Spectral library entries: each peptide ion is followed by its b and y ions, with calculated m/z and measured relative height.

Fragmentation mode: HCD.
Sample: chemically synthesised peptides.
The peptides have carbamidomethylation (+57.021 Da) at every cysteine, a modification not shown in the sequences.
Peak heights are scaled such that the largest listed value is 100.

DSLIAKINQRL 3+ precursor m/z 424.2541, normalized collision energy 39
132.102   20 <y1+>, 203.066   18 <b2+>, 288.203   4 <y2+>,
316.150   3 <b3+>, 386.245   27 <y6++>, 416.262   13 <y3+>,
421.764   32 <y7++>, 478.306   6 <y8++>, 530.305   83 <y4+>,
643.389   100 <y5+>, 771.484   26 <y6+>, 842.521   39 <y7+>

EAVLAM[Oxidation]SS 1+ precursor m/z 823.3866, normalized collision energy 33
201.087   64 <b2+>, 300.155   100 <b3+>, 340.117   51 <y3+>,
411.154   23 <y4+>, 413.239   21 <b4+>, 484.277   27 <b5+>,
524.238   12 <y5+>, 623.307   5 <y6+>

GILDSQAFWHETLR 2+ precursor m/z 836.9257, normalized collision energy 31
171.113   67 <b2+>, 175.119   92 <y1+>, 284.197   62 <b3+>,
288.203   28 <y2+>, 389.251   20 <y3+>, 399.224   16 <b4+>,
486.256   16 <b5+>, 518.293   44 <y4+>, 637.817   43 <y10++>,
655.352   95 <y5+>, 695.331   30 <y11++>, 751.873   60 <y12++>,
808.415   25 <y13++>, 841.432   98 <y6+>, 988.500   94 <y7+>,
1018.499   12 <b9+>, 1059.537   100 <y8+>, 1155.558   12 <b10+>,
1187.596   54 <y9+>, 1274.628   50 <y10+>, 1389.655   58 <y11+>,
1502.739   23 <y12+>

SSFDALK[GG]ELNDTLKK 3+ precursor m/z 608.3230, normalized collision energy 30
147.113   11 <y1+>, 175.071   32 <b2+>, 275.208   8 <y2+>,
359.708   2 <y6++>, 388.292   4 <y3+>, 416.250   5 <y7++>,
437.167   5 <b4+>, 480.772   2 <y8++>, 489.340   9 <y4+>,
508.204   2 <b5+>, 601.841   31 <y9++>, 604.366   8 <y5+>,
621.288   2 <b6+>, 658.383   31 <y10++>, 693.901   46 <y11++>,
718.409   23 <y6+>, 751.415   84 <y12++>, 824.949   100 <y13++>,
831.493   17 <y7+>, 868.465   22 <y14++>, 960.536   29 <y8+>,
992.468   3 <b8+>, 1202.674   10 <y9+>

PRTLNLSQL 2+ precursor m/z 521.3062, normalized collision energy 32
132.102   43 <y1+>, 254.161   10 <b2+>, 260.160   15 <y2+>,
291.672   23 <b5++>, 347.193   6 <y3+>, 348.214   16 <b6++>,
355.209   4 <b3+>, 391.730   18 <b7++>, 455.759   5 <b8++>,
468.293   14 <b4+>, 582.336   100 <b5+>, 695.420   72 <b6+>,
782.452   65 <b7+>, 910.510   35 <b8+>, 944.552   1 <y8+>

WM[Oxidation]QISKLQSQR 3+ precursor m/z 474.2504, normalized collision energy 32
175.119   20 <y1+>, 259.638   3 <y4++>, 303.178   8 <y2+>,
316.180   3 <y5++>, 334.122   22 <b2+>, 380.227   16 <y6++>,
390.210   68 <y3+>, 423.743   48 <y7++>, 462.181   7 <b3+>,
480.285   37 <y8++>, 518.268   100 <y4+>, 544.315   29 <y9++>,
575.265   4 <b4+>, 617.832   79 <y10++>, 631.352   95 <y5+>,
662.297   1 <b5+>, 759.447   22 <y6+>, 846.479   87 <y7+>,
959.563   25 <y8+>, 1087.622   2 <y9+>

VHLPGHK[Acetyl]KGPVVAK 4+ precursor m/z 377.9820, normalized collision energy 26
147.113   68 <y1+>, 159.113   6 <y3++>, 218.150   65 <y2+>,
237.135   90 <b2+>, 257.173   14 <y5++>, 317.218   80 <y3+>,
332.863   10 <b9+++>, 335.878   4 <y9+++>, 350.219   42 <b3+>,
365.214   41 <b10+++>, 387.236   67 <y11+++>, 398.237   17 <b11+++>,
416.287   22 <y4+>, 424.931   34 <y12+++>, 431.259   6 <b12+++>,
434.784   14 <y8++>, 470.617   43 <y13+++>, 498.791   20 <b9++>,
503.314   13 <y9++>, 513.340   6 <y5+>, 531.825   19 <y10++>,
547.317   12 <b10++>, 570.361   11 <y6+>, 580.351   100 <y11++>,
596.851   24 <b11++>, 636.893   7 <y12++>, 868.561   4 <y8+>

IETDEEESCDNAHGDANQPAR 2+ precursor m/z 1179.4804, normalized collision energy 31
175.119   19 <y1+>, 243.134   25 <b2+>, 246.156   5 <y2+>,
343.209   66 <y3+>, 459.209   11 <b4+>, 471.267   19 <y4+>,
585.310   18 <y5+>, 588.251   10 <b5+>, 656.347   77 <y6+>,
717.294   8 <b6+>, 756.816   21 <y14++>, 771.374   21 <y7+>,
821.337   17 <y15++>, 828.396   100 <y8+>, 846.336   12 <b7+>,
885.858   14 <y16++>, 950.380   35 <y17++>, 965.455   79 <y9+>,
1007.893   6 <y18++>, 1008.380   11 <b18++>, 1036.492   27 <y10+>,
1058.417   34 <y19++>, 1122.938   10 <y20++>, 1150.535   39 <y11+>,
1265.562   23 <y12+>, 1393.506   11 <b12+>, 1425.592   24 <y13+>,
1512.624   38 <y14+>, 1530.565   16 <b13+>, 1587.586   5 <b14+>,
1641.667   19 <y15+>, 1702.613   9 <b15+>, 1770.710   6 <y16+>

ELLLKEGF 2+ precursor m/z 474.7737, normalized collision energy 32
166.086   48 <y1+>, 223.108   9 <y2+>, 243.134   21 <b2+>,
352.150   7 <y3+>, 353.710   6 <y6++>, 356.218   3 <b3+>,
480.245   100 <y4+>, 593.329   83 <y5+>, 706.413   33 <y6+>

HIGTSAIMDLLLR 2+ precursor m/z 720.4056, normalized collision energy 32
175.119   7 <y1+>, 251.150   42 <b2+>, 308.172   2 <b3+>,
401.287   1 <y3+>, 409.219   1 <b4+>, 496.251   1 <b5+>,
514.371   16 <y4+>, 567.289   2 <b6+>, 629.398   3 <y5+>,
680.373   2 <b7+>, 760.439   5 <y6+>, 873.523   5 <y7+>,
926.440   3 <b9+>, 944.560   7 <y8+>, 1031.592   9 <y9+>,
1039.524   1 <b10+>, 1132.639   7 <y10+>, 1152.608   2 <b11+>,
1189.661   100 <y11+>, 1302.745   24 <y12+>

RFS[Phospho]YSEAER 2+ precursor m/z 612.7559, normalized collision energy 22
175.119   46 <y1+>, 304.177   63 <b2+>, 375.199   41 <y3+>,
471.175   18 <b3+>, 504.241   6 <y4+>, 591.273   33 <y5+>,
634.238   7 <b4+>, 754.337   100 <y6+>, 850.313   24 <b6+>,
921.350   55 <b7+>, 1050.393   34 <b8+>